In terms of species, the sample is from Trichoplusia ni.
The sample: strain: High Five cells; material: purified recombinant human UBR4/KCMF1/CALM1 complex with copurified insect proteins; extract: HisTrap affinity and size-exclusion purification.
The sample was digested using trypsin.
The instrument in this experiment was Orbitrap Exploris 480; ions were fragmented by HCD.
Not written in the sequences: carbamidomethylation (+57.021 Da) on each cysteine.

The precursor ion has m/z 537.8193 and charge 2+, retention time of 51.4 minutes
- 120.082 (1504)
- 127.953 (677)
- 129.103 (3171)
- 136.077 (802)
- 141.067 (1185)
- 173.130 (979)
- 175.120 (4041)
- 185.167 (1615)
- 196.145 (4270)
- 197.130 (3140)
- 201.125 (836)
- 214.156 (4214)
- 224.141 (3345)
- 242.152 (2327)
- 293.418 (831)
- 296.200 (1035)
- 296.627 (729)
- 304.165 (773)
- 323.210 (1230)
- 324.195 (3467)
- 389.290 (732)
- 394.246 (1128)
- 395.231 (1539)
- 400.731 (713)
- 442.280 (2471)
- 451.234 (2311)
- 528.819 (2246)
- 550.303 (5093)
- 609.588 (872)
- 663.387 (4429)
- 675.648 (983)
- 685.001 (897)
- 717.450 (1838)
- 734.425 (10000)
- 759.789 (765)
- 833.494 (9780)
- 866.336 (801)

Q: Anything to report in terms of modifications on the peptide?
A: The answer is no.

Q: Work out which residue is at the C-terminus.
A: R, that is, arginine.

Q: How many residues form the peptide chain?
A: Residues: 9.

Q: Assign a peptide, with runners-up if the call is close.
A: QLVALVFER, probability 99%

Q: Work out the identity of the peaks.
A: 120.082 = immonium F, 175.120 = y1, 214.156 = a2, 224.141 = b2-H2O, 242.152 = b2, 304.165 = y2, 323.210 = b3-H2O, 324.195 = b3-NH3, 394.246 = b4-H2O, 395.231 = b4-NH3, 451.234 = y3, 528.819 = prec-H2O^2, 550.303 = y4, 663.387 = y5, 734.425 = y6, 833.494 = y7

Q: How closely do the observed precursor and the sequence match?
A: The theoretical value, m/z 537.8189, yields a relative error of +0.7 ppm.

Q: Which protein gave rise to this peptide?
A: Protein MON2 homolog (LOC113498275, A0A7E5W0C2), residues 174 to 182.

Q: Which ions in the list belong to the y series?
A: y1, y2, y3, y4, y5, y6 and y7.

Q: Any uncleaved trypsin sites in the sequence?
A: Zero missed sites.